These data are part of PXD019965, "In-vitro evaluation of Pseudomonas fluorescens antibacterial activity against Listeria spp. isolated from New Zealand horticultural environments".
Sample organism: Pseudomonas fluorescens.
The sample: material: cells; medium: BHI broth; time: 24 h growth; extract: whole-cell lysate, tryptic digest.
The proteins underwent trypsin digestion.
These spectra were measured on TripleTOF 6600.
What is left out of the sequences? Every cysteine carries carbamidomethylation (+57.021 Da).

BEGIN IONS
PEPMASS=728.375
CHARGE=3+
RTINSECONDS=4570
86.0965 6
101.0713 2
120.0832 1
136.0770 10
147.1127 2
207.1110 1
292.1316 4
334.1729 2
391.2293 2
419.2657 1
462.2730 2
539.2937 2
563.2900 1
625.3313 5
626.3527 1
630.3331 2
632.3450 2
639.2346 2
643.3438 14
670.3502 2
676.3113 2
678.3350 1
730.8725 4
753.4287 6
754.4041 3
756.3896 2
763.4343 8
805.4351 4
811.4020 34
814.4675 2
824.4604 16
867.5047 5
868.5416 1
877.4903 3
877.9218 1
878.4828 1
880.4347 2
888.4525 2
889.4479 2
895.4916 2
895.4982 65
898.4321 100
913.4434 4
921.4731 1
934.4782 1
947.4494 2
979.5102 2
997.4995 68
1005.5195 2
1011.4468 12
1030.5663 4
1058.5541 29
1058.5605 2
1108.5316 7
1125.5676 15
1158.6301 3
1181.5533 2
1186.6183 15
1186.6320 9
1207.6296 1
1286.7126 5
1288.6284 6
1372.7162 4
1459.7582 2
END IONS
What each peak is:
y1	147.1127
y4	462.2730
y5	625.3313
y7	811.4020
y8	898.4321
y9	997.4995
y10	1125.5676
y10 2+	563.2900
y11	1288.6284
b7	753.4287
b8	824.4604
b9	895.4982
b10	1058.5605
b11	1186.6183
b12 2+	643.3438
b13	1372.7162
y10-NH3	1108.5316
y14-H2O 2+	756.3896
b5-H2O	539.2937
b9-H2O	877.4903
a9	867.5047
a10	1030.5663
a11	1158.6301
L/I immonium	86.0965
Q immonium	101.0713
Y immonium	136.0770
Assignment: EASRLPVAAYQVSGEYAMIK, firm
PTMs: none | Formula: C97H155N25O30S | Bond coverage: 10 of 19 | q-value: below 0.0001 | Residues the ladder does not order: E1-V7, G14-E15, A17-I19